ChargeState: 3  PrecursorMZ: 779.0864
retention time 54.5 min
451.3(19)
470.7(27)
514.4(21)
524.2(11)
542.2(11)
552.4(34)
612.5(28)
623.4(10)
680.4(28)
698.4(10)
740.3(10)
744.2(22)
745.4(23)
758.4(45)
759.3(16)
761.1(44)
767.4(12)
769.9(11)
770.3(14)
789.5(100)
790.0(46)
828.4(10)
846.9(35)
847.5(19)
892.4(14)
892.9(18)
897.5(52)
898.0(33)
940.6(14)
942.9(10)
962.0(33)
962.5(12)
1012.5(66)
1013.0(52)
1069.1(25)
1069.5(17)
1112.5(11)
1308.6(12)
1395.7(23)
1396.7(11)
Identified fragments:
m/z 451.3: y1
m/z 552.4: y2
m/z 623.4: y3
m/z 680.4: y4
m/z 940.6: y6
m/z 470.7: y6 2+
m/z 612.5: y9 2+
m/z 789.5: y12 2+
m/z 846.9: y13 2+
m/z 897.5: y14 2+
m/z 962.0: y15 2+
m/z 1012.5: y16 2+
m/z 1069.1: y17 2+
m/z 745.4: y18 3+
m/z 542.2: b5
m/z 758.4: b7
m/z 1112.5: b10
m/z 1308.6: b12
m/z 1395.7: b13
m/z 698.4: b13 2+
m/z 828.4: b15 2+
m/z 892.9: b17 2+
m/z 942.9: b18 2+
m/z 524.2: b5-H2O
m/z 514.4: y7 2+ or a5
m/z 759.3: b7 isotope
m/z 1396.7: b13 isotope
First choice: TPITETDPTRPVSPYGATK[TMTpro]
Match confidence: near certain
Close rivals: nothing close
Modified residues: a TMTpro tag on K19
Formula: C97[13C]7H168N24[15N]2O34
Calculated mass: 2334.2392 Da
Share of listed intensity explained: 70%
Backbone bonds with an ion: 14 of 18
Precursor neutral mass: 2334.237 Da
Order not fixed by the main ion series: P8-R10, P11-V12, P14-Y15

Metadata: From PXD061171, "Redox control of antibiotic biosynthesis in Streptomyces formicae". The sample was prepared from Streptomyces formicae. Experimental condition: material: whole-cell biomass; medium: SFM agar; time: 5 days growth. Proteins were subjected to digestion with trypsin. How were the spectra acquired? On Orbitrap Eclipse, using CID. The fragment scans are low resolution (about ±0.5 m/z).